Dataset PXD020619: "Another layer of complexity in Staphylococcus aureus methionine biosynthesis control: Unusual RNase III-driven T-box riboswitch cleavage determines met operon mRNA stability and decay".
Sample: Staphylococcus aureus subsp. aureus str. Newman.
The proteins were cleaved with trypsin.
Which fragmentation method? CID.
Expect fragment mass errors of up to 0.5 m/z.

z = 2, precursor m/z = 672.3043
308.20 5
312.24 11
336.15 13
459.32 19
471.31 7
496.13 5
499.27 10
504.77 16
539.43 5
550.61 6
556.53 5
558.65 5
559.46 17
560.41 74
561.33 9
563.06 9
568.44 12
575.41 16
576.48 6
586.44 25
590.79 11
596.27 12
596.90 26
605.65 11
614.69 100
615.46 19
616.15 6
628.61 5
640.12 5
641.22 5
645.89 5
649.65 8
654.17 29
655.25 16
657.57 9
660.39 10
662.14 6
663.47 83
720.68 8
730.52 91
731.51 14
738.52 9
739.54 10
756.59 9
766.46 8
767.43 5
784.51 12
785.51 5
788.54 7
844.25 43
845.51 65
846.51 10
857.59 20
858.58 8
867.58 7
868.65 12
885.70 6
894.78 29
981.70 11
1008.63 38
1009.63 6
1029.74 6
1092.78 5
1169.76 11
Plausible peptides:
1. N(+0.98)GYYDGITFHR | medium
Measured neutral mass: 1342.594 Da
Peaks accounted for: a3 at 308.20; y2 at 312.24; b3 at 336.15; y3 at 459.32; a4 at 471.31; b4 at 499.27; y8++ at 504.77; y4 at 560.41; y4 iso1 at 561.33; y9++ at 586.44; b5-H2O at 596.27; y10++ at 614.69; prec-H2O++ at 663.47; y6 at 730.52; y6 iso1 at 731.51; b7-H2O at 766.46; b7 at 784.51; b7 iso1 at 785.51; y7 at 845.51; y7 iso1 at 846.51; b8-H2O at 867.58; y8 at 1008.63; y8 iso1 at 1009.63